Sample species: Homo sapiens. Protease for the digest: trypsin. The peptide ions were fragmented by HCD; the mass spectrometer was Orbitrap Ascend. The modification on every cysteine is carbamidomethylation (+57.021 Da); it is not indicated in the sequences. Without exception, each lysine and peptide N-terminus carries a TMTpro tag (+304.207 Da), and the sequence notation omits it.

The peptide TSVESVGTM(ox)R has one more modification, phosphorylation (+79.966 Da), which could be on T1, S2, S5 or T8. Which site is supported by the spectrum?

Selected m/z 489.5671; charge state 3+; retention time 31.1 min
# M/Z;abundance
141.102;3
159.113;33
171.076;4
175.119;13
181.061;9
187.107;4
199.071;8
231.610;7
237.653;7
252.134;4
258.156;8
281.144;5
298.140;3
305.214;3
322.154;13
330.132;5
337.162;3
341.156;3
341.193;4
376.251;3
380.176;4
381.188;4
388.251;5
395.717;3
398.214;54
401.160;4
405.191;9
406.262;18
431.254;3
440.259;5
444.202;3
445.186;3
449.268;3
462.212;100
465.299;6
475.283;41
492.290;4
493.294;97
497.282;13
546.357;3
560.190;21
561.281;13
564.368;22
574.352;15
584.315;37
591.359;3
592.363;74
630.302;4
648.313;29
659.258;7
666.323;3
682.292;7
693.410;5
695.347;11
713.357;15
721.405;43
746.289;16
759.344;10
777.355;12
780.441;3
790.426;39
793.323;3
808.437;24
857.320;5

Site: T8. Peptide: TSVESVGT(ph)M(ox)R. Putting the modification on T8 matches y4 at 560.190, y5 at 659.258 and b5 at 808.437; putting it on S5 does not. The assignment to T8 agrees with b2 at 493.294, b3 at 592.363 and b4 at 721.405, while the assignment to S2 does not. ion(s): b2 at 493.294, b3 at 592.363 and b4 at 721.405 | fits: T8 | does not fit: T1.

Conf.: 0.99
Fragment ions:
159.113 SV-CO internal
175.119 y1
187.107 SV internal
231.610 y4-H3PO4++
258.156 y2-CH4SO
281.144 y5-H3PO4++
305.214 intact tag
322.154 y2
330.132 y5++
405.191 y3-H3PO4
406.262 b1
462.212 y4-H3PO4
465.299 a2
475.283 b2-H2O
493.294 b2
560.190 y4
561.281 y5-H3PO4
564.368 a3
574.352 b3-H2O
592.363 b3
648.313 y6-H3PO4
659.258 y5
682.292 y6-CH4SO
693.410 a4
721.405 b4
746.289 y6
777.355 y7-H3PO4
780.441 a5
790.426 b5-H2O
808.437 b5
857.320 y7-H2O